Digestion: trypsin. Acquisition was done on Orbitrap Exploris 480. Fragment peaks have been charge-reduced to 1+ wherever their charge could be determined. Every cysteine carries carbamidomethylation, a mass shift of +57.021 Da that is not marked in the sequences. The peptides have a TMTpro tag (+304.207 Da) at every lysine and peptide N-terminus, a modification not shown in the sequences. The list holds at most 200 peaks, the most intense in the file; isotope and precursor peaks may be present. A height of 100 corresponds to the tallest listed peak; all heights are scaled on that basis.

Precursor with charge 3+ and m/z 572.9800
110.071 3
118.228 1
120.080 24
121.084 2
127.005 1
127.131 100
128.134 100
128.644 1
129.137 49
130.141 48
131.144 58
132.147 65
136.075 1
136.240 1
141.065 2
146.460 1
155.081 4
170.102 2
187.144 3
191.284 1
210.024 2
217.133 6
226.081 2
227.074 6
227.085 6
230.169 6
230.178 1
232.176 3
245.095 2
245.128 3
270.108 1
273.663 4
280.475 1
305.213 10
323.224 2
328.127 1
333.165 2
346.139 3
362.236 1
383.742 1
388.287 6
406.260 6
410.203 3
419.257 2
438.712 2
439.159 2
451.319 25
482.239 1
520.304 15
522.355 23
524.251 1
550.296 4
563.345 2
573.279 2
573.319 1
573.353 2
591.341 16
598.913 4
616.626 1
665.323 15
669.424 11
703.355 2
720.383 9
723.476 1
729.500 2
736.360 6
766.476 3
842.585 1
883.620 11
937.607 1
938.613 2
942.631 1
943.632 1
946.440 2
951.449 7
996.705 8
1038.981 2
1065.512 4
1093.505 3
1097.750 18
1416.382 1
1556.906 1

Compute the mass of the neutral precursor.
The expression (m/z − 1.00728) × 3 evaluates to 1715.918 Da.

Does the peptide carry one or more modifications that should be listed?
Nope.

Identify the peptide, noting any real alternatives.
{"GGMDATGGPFAK": 0.99}

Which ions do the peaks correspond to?
120.080 immonium F; 121.084 immonium F M+1; 127.131 reporter ion; 128.134 reporter ion; 129.137 reporter ion; 130.141 reporter ion; 131.144 reporter ion; 132.147 reporter ion; 305.213 cleaved tag; 362.236 b1; 383.742 y4²⁺; 419.257 b2; 451.319 y1; 522.355 y2; 550.296 b3; 665.323 b4; 669.424 y3; 736.360 b5; 766.476 y4; 951.449 b8

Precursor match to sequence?
The calculated m/z is 572.9793, so the error is +1.2 ppm.

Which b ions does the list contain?
b1, b2, b3, b4, b5 and b8.

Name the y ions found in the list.
y1, y2, y3 and y4.